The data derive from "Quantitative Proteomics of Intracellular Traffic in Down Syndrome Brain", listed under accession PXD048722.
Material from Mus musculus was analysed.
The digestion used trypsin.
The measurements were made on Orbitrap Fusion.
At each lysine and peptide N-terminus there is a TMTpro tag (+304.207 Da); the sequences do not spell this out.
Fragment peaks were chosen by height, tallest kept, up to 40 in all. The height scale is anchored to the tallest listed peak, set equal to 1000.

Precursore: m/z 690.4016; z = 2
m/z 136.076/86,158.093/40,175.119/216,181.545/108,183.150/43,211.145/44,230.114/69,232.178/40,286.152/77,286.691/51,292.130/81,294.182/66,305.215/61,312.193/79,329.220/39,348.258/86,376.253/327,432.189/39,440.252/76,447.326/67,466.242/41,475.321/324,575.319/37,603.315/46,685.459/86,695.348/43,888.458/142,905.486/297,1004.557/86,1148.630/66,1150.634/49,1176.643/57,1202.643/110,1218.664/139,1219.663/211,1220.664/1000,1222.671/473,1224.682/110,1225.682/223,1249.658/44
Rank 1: AVPLTQYQR (prob. 99%)
PTMs: only the fixed ones; Share of listed intensity explained: 43%; Backbone bonds with an ion: 5 of 8; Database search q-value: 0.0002; From protein: MAP6 domain-containing protein 1 (Map6d1, Q14BB9); Residues: 63-71; Observed mass: 1378.789 Da
Annotated peaks: imm. Y = 136.076; y1-NH3 = 158.093; y1 = 175.119; y2-NH3 = 286.152; internal PLT-H2O = 294.182; cleaved tag = 305.215; internal PLT = 312.193; a1 = 348.258; b1 = 376.253; internal PLTQ = 440.252; a2 = 447.326; y3 = 466.242; b2 = 475.321; internal PLTQY = 603.315; b4 = 685.459; y5 = 695.348; y7-NH3 = 888.458; y7 = 905.486; y8 = 1004.557